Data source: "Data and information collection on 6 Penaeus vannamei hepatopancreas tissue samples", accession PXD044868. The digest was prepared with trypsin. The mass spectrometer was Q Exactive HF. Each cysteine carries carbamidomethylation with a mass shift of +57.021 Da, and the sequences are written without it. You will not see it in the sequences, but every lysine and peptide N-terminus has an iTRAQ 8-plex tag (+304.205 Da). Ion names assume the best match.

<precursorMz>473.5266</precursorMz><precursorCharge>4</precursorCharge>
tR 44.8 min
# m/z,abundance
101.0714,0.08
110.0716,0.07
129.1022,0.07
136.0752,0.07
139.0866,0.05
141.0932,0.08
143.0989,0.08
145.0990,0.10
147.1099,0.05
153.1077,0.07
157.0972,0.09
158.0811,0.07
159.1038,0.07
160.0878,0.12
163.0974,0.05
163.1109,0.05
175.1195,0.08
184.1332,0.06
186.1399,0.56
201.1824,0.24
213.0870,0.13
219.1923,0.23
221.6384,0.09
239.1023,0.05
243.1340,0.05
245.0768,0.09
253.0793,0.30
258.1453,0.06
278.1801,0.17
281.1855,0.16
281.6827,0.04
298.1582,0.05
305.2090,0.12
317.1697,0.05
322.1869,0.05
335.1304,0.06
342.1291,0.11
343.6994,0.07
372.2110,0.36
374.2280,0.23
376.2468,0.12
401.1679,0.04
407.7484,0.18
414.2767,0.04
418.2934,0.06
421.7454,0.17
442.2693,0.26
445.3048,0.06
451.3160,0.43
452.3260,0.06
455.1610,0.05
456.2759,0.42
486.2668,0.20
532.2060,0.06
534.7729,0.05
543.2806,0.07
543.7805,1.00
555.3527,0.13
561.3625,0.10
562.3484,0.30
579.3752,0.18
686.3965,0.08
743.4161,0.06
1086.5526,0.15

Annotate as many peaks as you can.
{"imm. Q": 101.0714, "imm. H": 110.0716, "internal GV-28": 129.1022, "internal GV": 157.0972, "b1^2": 221.6384, "internal ED": 245.0768, "b2^2": 278.1801, "tag ion": 305.2090, "b3^2": 343.6994, "b4^2": 372.2110, "internal GVED": 401.1679, "a1": 414.2767, "b5^2": 421.7454, "b1": 442.2693, "y1": 451.3160, "b6^2": 486.2668, "b7-18^2": 534.7729, "b7^2": 543.7805, "b2": 555.3527, "y2-18": 561.3625, "y2-17": 562.3484, "y2": 579.3752, "b3": 686.3965, "b4": 743.4161, "b7": 1086.5526}

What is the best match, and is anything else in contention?
HLMGVEDLLQK
Confidence in the match: confident, 99%

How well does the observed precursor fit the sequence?
The calculated m/z is 473.5287, so the error is -4.5 ppm.

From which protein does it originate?
Spectrin beta chain (C7M84_024728, A0A423U089), residues 552 to 562.

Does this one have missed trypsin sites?
Missed sites: 0.